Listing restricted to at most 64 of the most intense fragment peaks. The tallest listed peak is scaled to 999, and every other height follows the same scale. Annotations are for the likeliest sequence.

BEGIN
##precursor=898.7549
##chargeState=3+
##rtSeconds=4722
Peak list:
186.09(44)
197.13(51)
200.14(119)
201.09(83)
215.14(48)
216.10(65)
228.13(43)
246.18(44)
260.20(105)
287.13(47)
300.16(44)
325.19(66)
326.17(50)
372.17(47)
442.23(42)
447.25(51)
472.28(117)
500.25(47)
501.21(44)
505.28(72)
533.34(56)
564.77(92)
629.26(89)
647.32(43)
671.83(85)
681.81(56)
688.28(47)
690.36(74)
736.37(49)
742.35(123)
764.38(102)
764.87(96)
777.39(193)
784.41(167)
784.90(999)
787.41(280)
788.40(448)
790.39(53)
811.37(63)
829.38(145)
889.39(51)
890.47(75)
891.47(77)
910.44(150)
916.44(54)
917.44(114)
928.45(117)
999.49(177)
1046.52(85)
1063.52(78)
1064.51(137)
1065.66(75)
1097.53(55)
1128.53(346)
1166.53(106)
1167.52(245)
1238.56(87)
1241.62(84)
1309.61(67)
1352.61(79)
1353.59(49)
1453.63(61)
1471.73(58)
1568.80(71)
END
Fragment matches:
y2 +VK	246.18
y4 +QM	505.28
y7 +PAN[Deamidated]	788.40
y8 +E	917.44
y9 +F	1064.51
y10 +C	1167.52
y11 +A	1238.56
y12 +N	1352.61
y13 +T	1453.63
y20(2+)	1097.53
b3 +AYH	372.17
b4 +E	501.21
b5 +Q	629.26
b6 +L	742.35
b7 +S	829.38
b8 +V	928.45
b9 +A	999.49
b9(2+)	500.25
b10 +E	1128.53
b10(2+)	564.77
b11 +I	1241.62
b12(2+) +T	671.83
b14(2+) +NA	764.38
b7-H2O	811.37
b8-H2O	910.44
internal NA	186.09
internal IT-H2O	197.13
internal AE	201.09
internal IT	215.14
internal TN	216.10
internal TNA	287.13
internal VAE	300.16
Assignment: AYHEQLSVAEITNACFEPAN[Deamidated]QMVK 65%

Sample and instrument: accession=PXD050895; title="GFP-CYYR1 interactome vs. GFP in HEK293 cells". The analysed material came from Homo sapiens. Sample conditions: strain: HEK293; material: cell lysate; extract: GFP-Trap affinity pull-down. The enzyme used for digestion was trypsin. MS2 spectra: HCD, acquired on Q Exactive HF-X.